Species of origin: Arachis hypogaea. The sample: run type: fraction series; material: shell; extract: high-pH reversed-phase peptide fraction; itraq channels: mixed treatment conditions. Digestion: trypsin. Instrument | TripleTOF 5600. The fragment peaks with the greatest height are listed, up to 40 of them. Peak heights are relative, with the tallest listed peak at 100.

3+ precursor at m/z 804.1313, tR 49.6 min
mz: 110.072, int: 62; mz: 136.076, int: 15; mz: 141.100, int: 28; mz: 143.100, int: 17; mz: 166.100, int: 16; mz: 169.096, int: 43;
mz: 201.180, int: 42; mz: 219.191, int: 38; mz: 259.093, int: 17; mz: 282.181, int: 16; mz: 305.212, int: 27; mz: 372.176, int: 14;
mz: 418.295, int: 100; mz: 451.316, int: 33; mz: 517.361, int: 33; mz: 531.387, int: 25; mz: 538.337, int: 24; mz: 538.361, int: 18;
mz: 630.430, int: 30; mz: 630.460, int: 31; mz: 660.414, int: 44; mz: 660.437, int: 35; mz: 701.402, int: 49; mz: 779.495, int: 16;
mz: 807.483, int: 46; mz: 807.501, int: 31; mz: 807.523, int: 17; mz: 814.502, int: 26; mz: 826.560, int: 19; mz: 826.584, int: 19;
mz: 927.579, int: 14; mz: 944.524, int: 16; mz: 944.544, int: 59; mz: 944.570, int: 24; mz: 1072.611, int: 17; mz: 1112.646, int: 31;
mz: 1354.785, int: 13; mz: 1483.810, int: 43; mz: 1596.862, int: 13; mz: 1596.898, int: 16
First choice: (+304.21)-LIEFHPAIEELLYSK(+304.21), 0.99
Modifications: an iTRAQ 8-plex tag on the N-terminus and an iTRAQ 8-plex tag on K15 | Chemical formula: C100[13C]14H180N24[15N]2O30 | Theoretical neutral mass: 2409.3769 Da | Precursor mass error: -2.0 ppm | Matched intensity: 64% | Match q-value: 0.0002 | From protein: Sucrose synthase (Ahy_B05g075716, A0A444Z1T8) | Position in protein: 547-561 | Taxon: Arachis hypogaea | Precursor neutral mass: 2409.372 Da
Matched peaks: 110.072 imm. H | 136.076 imm. Y | 141.100 internal PA-CO | 169.096 internal PA | 259.093 internal EE | 282.181 internal PAI | 305.212 intact tag | 372.176 internal IEE | 418.295 b1 | 451.316 y1 | 531.387 b2 | 538.361 y2 | 660.414 b3 | 701.402 y3 | 779.495 a4 | 807.483 b4 | 814.502 y4 | 927.579 y5 | 944.544 b5 | 1112.646 b7 | 1354.785 b9 | 1483.810 b10 | 1596.898 b11